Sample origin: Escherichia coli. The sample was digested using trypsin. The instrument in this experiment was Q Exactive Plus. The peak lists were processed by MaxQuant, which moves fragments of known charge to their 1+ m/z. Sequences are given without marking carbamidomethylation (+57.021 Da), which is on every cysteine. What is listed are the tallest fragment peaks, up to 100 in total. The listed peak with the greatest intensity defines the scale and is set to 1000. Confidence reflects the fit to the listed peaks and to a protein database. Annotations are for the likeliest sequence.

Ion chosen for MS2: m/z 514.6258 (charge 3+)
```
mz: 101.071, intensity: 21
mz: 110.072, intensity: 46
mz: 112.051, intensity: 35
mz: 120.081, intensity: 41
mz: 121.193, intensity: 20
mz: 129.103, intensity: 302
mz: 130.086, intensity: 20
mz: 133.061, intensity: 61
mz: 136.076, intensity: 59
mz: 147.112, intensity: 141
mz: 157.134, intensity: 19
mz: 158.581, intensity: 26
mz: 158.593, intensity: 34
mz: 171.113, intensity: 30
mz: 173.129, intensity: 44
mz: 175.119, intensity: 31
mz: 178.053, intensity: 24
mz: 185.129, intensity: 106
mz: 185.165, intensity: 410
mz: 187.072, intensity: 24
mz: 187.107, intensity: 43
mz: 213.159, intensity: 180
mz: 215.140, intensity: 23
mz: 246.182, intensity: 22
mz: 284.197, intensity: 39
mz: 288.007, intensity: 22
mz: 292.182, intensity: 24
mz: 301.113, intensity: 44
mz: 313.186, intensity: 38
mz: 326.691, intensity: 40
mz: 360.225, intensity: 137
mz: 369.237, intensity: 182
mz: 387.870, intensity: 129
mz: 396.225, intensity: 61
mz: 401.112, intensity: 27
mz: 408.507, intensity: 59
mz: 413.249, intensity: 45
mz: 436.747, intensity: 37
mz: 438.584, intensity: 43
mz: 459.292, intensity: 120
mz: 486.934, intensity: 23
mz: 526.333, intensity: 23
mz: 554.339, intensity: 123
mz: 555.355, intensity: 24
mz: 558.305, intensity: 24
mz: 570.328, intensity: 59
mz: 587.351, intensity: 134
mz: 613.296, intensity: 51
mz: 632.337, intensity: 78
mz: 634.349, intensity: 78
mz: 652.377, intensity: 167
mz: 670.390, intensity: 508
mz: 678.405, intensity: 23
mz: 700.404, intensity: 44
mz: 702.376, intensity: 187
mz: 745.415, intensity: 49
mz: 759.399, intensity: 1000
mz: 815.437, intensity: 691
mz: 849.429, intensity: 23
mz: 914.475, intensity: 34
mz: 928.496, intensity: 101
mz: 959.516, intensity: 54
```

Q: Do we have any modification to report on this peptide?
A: None to report.

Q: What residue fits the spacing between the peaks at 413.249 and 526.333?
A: The spacing of 113.084 matches leucine or isoleucine (L/I), whose residue mass is 113.084.

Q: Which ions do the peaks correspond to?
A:
mz,ion
147.112,y1 +K
246.182,y2 +V
360.225,y3 +N
459.292,y4 +V
587.351,y5 +Q
702.376,y6 +D
759.399,y7 +G
436.747,y8 2+ +L
959.516,y9 +S
413.249,b4
526.333,b5 +L
292.182,b6 2+ +G
670.390,b7 +S
129.103,y1-H2O
130.086,y1-NH3
570.328,y5-NH3
396.225,b4-NH3
652.377,b7-H2O
326.691,b7-H2O 2+
171.113,internal VA
301.113,internal GDQ
313.186,internal VNV
101.071,imm. Q

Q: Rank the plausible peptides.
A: KVANLGSLGDQVNVK [very high]

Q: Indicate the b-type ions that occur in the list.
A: b4, b5, b6 and b7.